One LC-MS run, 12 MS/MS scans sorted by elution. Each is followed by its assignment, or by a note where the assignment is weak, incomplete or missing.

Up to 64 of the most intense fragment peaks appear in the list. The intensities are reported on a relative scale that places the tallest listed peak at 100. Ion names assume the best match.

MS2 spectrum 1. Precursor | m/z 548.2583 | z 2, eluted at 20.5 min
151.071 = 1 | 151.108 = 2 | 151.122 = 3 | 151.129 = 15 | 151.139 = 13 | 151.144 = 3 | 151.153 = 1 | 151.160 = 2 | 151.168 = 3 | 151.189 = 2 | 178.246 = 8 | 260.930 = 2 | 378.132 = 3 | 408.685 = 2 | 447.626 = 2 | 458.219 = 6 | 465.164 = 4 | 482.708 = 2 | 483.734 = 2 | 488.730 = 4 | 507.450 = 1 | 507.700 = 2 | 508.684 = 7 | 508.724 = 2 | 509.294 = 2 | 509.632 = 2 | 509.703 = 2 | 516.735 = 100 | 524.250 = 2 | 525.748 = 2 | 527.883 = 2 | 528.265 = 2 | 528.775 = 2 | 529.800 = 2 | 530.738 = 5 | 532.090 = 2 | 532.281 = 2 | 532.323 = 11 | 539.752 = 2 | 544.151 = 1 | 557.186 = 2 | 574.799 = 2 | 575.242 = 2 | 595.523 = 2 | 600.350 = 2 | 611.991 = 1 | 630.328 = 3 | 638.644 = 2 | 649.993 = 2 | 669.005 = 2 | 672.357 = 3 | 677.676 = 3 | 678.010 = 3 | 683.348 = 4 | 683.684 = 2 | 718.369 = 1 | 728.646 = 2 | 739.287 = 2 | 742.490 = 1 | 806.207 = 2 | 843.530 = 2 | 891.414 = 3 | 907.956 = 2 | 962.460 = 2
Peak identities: -
Best match: no peptide assigned

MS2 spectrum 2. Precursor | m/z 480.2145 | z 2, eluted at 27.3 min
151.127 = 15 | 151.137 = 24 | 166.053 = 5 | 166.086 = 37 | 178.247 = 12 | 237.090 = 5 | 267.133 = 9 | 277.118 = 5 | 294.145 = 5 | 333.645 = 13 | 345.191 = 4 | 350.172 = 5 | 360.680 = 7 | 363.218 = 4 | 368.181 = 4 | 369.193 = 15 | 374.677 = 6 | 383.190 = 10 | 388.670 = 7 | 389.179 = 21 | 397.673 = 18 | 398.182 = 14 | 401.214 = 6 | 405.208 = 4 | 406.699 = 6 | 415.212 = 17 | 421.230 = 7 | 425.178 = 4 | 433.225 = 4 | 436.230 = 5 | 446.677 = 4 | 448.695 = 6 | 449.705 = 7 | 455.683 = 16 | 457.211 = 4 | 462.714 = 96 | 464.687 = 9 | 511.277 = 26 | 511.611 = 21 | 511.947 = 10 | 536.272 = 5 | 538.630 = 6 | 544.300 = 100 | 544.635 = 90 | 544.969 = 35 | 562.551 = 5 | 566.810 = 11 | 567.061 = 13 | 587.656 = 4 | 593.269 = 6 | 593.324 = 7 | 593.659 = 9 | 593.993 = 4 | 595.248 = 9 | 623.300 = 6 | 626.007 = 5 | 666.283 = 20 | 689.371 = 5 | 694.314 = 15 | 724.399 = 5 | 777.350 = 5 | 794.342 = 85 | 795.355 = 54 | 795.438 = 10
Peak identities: -
Best match: no peptide assigned

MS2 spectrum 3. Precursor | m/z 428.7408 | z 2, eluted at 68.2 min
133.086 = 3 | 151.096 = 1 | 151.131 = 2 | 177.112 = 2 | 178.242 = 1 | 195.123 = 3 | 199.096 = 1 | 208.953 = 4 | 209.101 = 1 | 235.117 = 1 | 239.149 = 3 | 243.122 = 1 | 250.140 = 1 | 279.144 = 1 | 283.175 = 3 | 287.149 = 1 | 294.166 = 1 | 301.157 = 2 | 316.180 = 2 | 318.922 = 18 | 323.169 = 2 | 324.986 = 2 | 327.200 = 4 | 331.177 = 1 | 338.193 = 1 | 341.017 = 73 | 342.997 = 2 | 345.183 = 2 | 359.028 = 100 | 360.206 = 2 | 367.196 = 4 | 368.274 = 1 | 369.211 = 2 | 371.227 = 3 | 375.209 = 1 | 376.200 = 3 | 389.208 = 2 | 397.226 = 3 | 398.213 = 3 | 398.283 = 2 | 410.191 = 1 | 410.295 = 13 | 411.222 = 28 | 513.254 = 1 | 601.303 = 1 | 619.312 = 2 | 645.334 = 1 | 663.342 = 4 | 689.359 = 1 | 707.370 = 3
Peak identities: -
Best match: no peptide assigned

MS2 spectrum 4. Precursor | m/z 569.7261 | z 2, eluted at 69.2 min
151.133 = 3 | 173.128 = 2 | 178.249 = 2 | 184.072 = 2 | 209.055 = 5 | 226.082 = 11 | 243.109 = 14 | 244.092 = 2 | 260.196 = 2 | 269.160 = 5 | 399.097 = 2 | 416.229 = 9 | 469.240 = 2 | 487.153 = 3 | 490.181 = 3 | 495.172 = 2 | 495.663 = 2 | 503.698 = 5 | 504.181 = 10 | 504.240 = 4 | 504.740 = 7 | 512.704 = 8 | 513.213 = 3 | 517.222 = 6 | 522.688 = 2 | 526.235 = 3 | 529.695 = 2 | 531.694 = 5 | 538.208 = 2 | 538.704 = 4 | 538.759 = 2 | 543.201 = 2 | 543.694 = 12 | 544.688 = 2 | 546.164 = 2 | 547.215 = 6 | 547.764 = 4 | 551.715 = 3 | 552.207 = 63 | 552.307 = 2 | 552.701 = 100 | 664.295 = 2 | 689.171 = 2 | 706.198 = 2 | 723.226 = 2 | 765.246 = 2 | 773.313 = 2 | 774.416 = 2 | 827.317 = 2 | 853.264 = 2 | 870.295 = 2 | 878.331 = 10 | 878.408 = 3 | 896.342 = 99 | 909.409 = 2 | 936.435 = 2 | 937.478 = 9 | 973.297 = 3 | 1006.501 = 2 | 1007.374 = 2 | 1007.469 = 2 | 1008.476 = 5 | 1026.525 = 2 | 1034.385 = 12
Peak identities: -
Best match: unassigned

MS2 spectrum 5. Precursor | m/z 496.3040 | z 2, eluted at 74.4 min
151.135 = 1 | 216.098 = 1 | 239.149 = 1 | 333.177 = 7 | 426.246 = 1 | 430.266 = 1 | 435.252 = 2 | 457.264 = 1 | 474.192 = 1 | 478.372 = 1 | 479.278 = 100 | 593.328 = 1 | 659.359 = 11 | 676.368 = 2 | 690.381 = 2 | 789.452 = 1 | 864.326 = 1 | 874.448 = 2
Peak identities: -
Best match: not identified

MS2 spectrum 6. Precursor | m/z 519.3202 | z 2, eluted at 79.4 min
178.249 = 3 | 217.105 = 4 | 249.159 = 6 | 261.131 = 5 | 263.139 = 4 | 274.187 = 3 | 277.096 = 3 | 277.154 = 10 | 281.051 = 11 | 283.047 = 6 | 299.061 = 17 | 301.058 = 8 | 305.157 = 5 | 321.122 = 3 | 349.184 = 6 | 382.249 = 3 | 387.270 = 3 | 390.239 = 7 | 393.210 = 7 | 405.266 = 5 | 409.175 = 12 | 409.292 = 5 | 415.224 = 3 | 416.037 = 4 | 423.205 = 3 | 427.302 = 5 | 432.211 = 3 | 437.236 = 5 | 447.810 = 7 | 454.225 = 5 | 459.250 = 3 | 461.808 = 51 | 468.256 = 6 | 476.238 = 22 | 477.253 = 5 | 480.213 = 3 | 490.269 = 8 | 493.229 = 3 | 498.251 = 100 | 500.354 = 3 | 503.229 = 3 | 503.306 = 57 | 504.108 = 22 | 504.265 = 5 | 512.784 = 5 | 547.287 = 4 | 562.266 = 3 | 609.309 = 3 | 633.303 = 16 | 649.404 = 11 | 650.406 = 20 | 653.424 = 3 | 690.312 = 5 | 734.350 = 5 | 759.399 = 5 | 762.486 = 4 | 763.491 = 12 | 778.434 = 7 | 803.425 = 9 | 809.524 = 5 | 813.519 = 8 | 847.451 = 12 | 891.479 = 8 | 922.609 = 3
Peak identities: -
Best match: no peptide assigned

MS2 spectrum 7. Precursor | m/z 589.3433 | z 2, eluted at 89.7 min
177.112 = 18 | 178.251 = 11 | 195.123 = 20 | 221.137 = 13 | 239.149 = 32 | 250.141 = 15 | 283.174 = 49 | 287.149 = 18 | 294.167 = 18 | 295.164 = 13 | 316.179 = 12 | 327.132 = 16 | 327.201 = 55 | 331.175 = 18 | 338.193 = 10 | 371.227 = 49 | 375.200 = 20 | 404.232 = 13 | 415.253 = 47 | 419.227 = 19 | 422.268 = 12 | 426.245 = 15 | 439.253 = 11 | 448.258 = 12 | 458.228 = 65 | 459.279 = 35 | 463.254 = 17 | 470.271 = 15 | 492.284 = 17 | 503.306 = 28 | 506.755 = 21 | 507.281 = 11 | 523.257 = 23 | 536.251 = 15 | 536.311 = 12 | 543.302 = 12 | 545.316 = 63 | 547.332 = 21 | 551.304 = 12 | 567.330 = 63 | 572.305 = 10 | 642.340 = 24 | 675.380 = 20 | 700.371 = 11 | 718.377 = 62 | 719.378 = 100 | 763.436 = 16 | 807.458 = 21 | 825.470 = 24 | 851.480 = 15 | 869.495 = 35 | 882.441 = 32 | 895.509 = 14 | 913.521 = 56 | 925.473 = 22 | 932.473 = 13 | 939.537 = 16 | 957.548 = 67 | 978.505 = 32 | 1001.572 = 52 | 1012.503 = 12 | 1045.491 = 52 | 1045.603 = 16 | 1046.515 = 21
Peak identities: -
Best match: none found

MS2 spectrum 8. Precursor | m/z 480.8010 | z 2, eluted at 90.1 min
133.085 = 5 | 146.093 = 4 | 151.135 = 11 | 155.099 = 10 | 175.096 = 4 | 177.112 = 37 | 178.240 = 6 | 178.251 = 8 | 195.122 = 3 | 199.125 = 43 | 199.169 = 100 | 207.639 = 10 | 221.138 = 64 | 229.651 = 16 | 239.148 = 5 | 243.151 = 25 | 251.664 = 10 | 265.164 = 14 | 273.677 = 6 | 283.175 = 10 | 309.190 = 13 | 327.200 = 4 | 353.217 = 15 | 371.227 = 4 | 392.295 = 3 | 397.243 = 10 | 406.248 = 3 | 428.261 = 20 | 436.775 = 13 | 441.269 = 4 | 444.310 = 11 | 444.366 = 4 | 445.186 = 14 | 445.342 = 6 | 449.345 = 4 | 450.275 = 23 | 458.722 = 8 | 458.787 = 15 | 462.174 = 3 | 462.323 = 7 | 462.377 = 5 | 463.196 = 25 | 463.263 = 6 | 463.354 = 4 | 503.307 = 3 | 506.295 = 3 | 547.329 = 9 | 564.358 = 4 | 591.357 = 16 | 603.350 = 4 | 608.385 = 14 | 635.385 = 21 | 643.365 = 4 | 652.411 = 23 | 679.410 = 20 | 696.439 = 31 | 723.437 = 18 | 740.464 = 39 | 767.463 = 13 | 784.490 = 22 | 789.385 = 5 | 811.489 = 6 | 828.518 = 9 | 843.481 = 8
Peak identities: -
Best match: not identified

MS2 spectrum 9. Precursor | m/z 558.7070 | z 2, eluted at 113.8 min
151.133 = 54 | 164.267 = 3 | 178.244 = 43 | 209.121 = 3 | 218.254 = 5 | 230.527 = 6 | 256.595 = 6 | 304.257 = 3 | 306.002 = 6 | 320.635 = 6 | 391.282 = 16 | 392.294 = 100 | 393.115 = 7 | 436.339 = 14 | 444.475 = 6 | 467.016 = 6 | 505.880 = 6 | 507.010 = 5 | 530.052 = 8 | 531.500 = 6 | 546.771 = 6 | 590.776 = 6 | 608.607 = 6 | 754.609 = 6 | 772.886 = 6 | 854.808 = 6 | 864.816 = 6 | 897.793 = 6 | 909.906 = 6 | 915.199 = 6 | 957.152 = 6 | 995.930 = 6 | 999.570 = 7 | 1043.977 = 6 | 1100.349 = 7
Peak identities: -
Best match: none found

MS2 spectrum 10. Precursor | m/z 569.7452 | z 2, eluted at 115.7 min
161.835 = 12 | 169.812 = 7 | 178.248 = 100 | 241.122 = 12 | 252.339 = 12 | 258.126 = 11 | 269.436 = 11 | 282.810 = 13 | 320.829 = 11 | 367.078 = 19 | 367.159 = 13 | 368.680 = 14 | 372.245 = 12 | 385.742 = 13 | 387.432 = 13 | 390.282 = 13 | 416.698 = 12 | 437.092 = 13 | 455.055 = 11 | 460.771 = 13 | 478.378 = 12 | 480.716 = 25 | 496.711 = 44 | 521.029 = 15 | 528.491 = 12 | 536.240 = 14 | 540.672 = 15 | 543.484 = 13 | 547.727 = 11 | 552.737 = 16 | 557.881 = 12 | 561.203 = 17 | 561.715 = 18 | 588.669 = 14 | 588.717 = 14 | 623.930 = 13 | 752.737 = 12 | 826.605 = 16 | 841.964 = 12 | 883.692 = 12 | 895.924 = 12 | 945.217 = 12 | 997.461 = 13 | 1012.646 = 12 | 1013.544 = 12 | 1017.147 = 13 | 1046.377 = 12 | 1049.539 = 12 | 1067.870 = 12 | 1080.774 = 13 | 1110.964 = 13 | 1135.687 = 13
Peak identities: -
Best match: unidentified

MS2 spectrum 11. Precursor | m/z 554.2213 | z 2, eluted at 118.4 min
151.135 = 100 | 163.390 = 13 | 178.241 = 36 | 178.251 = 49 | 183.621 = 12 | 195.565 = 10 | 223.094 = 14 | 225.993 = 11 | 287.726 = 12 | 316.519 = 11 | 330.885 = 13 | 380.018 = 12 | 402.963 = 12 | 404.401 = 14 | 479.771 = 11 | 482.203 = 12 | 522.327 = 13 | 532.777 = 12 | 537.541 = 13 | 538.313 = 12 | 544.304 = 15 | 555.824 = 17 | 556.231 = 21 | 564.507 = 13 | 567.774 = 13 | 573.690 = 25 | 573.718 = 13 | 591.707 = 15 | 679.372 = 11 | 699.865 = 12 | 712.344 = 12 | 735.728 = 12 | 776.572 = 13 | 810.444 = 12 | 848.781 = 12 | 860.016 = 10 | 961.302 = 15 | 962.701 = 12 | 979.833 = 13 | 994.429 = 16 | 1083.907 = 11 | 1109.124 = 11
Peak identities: -
Best match: unassigned

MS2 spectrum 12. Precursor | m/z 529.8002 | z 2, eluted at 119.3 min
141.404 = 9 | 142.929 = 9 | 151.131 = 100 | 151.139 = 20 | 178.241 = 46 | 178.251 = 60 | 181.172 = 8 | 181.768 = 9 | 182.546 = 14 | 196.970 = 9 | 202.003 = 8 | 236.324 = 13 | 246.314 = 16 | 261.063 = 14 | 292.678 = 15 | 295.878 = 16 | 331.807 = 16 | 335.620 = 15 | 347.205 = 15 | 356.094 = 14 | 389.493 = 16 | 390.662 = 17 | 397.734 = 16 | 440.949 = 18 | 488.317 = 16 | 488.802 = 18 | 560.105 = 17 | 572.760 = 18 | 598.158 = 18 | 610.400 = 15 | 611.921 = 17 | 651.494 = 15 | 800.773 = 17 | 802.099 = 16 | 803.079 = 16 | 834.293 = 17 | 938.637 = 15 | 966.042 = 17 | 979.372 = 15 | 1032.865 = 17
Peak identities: -
Best match: no confident match

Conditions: Material from Homo sapiens was analysed. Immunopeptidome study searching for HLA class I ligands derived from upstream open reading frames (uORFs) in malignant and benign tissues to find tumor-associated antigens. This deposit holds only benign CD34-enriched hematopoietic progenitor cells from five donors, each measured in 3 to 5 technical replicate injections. HLA class I immunoaffinity purification with pan-HLA antibody W6/32 from CD34-enriched progenitor cells; peptides separated on 25 cm PepMap nano-LC column, 90 min gradient, Orbitrap Fusion Lumos, data-dependent top-speed CID, m/z 400–650. Recorded for this sample: material: CD34-enriched hematopoietic progenitor cells from mobilized blood; clinical group: benign (no hematological malignancy); extract: HLA class I peptides (W6/32 immunoaffinity); method: nano-LC-MS/MS, Orbitrap Fusion Lumos, CID, positive. Note that the peptides were measured with no protease digestion. Fragmented by CID.